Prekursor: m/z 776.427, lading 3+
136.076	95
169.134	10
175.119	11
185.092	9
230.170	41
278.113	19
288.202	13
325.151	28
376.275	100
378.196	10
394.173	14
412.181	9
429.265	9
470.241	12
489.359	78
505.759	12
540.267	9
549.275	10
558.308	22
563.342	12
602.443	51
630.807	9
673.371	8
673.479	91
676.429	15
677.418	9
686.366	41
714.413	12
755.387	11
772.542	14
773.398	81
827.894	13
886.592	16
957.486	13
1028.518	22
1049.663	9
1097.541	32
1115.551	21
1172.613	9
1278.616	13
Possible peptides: {"(tmt)-QAEQSPSASYYNVALLK(tmt)": "confident, 99%"}
Elemental formula: C99[13C]8H169N23[15N]2O32
Intensity explained: 78%
Bonds covered: 14 of 16
Species: Gallus gallus
Peak assignments:
- 136.076: imm(Y)
- 185.092: int SP
- 230.170: whole tag
- 278.113: int YN
- 376.275: y1
- 429.265: b2
- 489.359: y2
- 558.308: b3
- 602.443: y3
- 673.479: y4
- 686.366: b4
- 755.387: b5-H2O
- 772.542: y5
- 773.398: b5
- 886.592: y6
- 957.486: b7
- 1028.518: b8
- 1049.663: y7
- 1097.541: b9-H2O
- 1115.551: b9
- 1278.616: b10

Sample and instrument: The sample analysed here came from Gallus gallus. Sample conditions: strain: specific-pathogen-free chicken; material: bursa of Fabricius; fraction: 5. The proteins had been digested by trypsin. The instrument in this experiment was Q Exactive Plus; ions were fragmented by HCD.